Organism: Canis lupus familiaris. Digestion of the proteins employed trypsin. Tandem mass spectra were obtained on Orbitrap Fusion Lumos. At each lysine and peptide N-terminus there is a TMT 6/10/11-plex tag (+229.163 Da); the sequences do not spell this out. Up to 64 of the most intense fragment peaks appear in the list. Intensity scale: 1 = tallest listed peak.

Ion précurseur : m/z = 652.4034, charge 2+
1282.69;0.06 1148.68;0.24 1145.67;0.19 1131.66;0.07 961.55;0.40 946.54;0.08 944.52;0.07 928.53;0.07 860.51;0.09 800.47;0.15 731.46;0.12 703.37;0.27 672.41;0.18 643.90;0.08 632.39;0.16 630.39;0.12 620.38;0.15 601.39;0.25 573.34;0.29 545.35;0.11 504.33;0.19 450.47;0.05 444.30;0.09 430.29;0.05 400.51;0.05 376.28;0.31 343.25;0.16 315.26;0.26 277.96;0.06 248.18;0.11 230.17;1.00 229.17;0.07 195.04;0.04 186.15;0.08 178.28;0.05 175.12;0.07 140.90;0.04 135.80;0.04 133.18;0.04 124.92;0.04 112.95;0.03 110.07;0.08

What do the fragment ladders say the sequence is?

With m/z 652.4034 and charge 2+, the precursor has a neutral mass of 1302.792 Da.

With water plus a proton (19.018) as the starting point, the y ladder from the C-terminus reads:
y1 376.28: +357.26 = K(+229.16)
y2 504.33: +128.05 = Q
y3 632.39: +128.06 = Q
y4 731.46: +99.07 = V
y5 860.51: +129.05 = E
y6 961.55: +101.04 = T
How far from the last y ion to MH+? 342.25 = L/I with the terminal +229.16

The b ladder begins at 1.007 (a proton) and is read from the N-terminus:
b1 343.25: +342.24 = L/I with the terminal +229.16
b2 444.30: +101.05 = T
b3 573.34: +129.04 = E
b4 672.41: +99.07 = V
b5 800.47: +128.06 = Q
b6 928.53: +128.06 = Q
From the final b ion to the full peptide (MH+, water subtracted): 357.26 = K(+229.16)

Matched peptide: ITEVQQK. Calculated mass: 1302.791 Da. The steps do not tell L from I, so the letters chosen there are not shown by the ladders.

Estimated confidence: 99%
Fragment matches: [(230.17, "intact tag"), (315.26, "a1"), (343.25, "b1"), (376.28, "y1"), (444.30, "b2"), (504.33, "y2"), (545.35, "a3"), (573.34, "b3"), (632.39, "y3"), (672.41, "b4"), (731.46, "y4"), (800.47, "b5"), (860.51, "y5"), (928.53, "b6"), (944.52, "y6-NH3"), (961.55, "y6")]